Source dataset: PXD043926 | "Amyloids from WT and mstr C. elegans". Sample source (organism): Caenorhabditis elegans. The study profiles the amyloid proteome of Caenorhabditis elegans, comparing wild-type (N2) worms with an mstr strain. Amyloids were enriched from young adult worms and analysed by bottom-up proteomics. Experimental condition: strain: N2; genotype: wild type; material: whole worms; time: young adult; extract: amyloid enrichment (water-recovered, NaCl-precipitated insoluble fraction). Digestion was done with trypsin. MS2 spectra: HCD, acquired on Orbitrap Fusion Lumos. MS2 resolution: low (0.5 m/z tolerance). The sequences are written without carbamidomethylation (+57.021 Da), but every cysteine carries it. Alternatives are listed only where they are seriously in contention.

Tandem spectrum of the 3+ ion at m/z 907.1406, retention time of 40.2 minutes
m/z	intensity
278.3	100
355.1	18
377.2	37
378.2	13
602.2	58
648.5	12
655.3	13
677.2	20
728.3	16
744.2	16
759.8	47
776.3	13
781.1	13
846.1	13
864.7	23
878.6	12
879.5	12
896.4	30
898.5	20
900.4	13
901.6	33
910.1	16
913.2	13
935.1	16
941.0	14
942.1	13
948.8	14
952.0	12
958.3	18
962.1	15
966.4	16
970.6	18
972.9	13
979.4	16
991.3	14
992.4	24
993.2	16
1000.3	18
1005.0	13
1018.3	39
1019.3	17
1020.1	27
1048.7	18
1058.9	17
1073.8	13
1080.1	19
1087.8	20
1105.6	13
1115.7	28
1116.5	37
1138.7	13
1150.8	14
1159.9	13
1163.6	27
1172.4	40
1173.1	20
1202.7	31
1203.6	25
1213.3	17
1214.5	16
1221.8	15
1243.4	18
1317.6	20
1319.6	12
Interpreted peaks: 278.3 [y2] | 878.6 [y8] | 992.4 [y9] | 1105.6 [y10] | 1202.7 [y11] | 602.2 [y11++] | 1317.6 [y12] | 1058.9 [y18++] | 1115.7 [y19++] | 744.2 [y19+++] | 759.8 [b12++] | 864.7 [b14++] | 979.4 [b16++] | 377.2 [y3 or b3] | 1172.4 [y20++ or b20++] | 1221.8 [b21++ or y21++] | 901.6 [prec-H2O+++] | 993.2 [y9 isotope] | 1203.6 [y11 isotope]
Match: YNVLNWLEKNKDPLNDTVVSVMK - high
Modified residues: none
Theoretical neutral mass: 2718.4051 Da
Precursor mass error: -1.9 ppm
Explained intensity: 43%
Bond coverage: 9 of 22
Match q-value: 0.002
Taxon: Caenorhabditis elegans
Precursor neutral mass: 2718.400 Da
Residues whose order the peaks leave open: Y1-L4, W6-K11, T17-V21, M22-K23